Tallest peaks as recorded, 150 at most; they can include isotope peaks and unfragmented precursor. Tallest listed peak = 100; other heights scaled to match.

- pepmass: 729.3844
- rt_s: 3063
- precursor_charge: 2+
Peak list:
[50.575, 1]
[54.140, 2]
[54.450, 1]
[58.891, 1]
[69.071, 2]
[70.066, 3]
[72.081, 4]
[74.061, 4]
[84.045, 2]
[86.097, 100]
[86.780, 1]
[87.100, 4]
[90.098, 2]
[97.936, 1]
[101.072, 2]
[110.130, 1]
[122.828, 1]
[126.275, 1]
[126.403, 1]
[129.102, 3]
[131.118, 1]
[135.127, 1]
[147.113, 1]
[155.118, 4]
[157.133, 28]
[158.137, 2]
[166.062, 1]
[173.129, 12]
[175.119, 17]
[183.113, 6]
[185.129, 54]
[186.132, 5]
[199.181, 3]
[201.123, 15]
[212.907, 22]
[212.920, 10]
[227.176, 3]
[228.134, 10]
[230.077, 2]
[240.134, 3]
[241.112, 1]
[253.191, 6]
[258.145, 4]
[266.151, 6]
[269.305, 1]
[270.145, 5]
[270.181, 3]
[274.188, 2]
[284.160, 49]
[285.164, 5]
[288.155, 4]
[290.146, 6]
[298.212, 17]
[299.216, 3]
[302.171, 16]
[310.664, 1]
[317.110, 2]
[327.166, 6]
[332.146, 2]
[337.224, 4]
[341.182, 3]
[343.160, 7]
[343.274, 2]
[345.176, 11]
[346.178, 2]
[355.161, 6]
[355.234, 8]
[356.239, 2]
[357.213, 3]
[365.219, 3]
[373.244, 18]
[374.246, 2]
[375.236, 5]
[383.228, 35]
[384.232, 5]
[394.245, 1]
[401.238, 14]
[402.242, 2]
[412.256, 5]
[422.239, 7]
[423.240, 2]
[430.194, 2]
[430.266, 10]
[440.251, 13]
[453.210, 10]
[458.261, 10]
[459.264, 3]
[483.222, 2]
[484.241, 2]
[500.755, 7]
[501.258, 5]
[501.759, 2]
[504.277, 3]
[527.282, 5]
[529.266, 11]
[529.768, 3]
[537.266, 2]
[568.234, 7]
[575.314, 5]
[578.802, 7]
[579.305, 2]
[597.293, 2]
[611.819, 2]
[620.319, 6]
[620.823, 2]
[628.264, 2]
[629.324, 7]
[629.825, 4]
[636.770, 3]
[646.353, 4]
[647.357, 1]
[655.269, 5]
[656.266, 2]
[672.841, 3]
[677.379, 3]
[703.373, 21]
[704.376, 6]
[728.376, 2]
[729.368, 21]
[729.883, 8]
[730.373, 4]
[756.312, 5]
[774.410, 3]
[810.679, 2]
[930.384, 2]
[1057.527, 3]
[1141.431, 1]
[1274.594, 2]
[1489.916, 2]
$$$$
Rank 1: ISTVGPEAGAAETVR (99%)
Elemental formula: C61H104N18O23; Bond coverage: 13 of 14; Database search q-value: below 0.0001; Source protein: Catalase (CNAG_05256, J9VJW0); Protein positions: 97-111; Observed mass: 1456.754 Da; Stretches of unproven order: P6-E7
Matched peaks: 70.066 is imm. P, 72.081 is imm. V, 74.061 is imm. T, 84.045 is imm. E-H2O, 86.097 is imm. L/I, 87.100 is imm. L/I isotope, 173.129 is a2, 175.119 is y1, 183.113 is b2-H2O, 201.123 is b2, 240.134 is TVG-H2O internal, 258.145 is TVG internal, 270.145 is STV-H2O internal, 274.188 is y2, 284.160 is b3-H2O, 285.164 is b3-H2O isotope, 288.155 is STV internal, 302.171 is b3, 345.176 is STVG internal, 346.178 is STVG internal isotope, 355.161 is GPEA internal, 373.244 is a4, 374.246 is a4 isotope, 375.236 is y3, 383.228 is b4-H2O, 384.232 is b4-H2O isotope, 401.238 is b4, 402.242 is b4 isotope, 430.266 is a5, 440.251 is b5-H2O, 458.261 is b5, 459.264 is b5 isotope, 500.755 is y10^2, 501.258 is y10^2 isotope, 501.759 is y10^2 2nd isotope, 504.277 is y4, 529.266 is y11^2, 529.768 is y11^2 isotope, 575.314 is y5, 578.802 is y12^2, 579.305 is y12^2 isotope, 620.319 is y13-H2O^2, 620.823 is y13-H2O^2 isotope, 629.324 is y13^2, 629.825 is y13^2 isotope, 646.353 is y6, 647.357 is y6 isotope, 672.841 is y14^2, 703.373 is y7, 704.376 is y7 isotope, 774.410 is y8, 1057.527 is y11
Apparently also in the isolation window: ALINDSSTSDYDR/2 at m/z 728.83, with 185.129 is b2, 290.146 is y2, 298.212 is b3, 412.256 is b4, 453.210 is y3, 527.282 is b5, 568.234 is y4, 655.269 is y5, 756.312 is y6, 930.384 is y8

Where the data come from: Species of origin: Cryptococcus neoformans VNI. Experimental condition: strain: clinical isolate 2807 (VNI); material: cytoplasmic protein extract of yeast cells; medium: minimal medium. enzyme=trypsin. For these measurements the instrument was Q Exactive HF.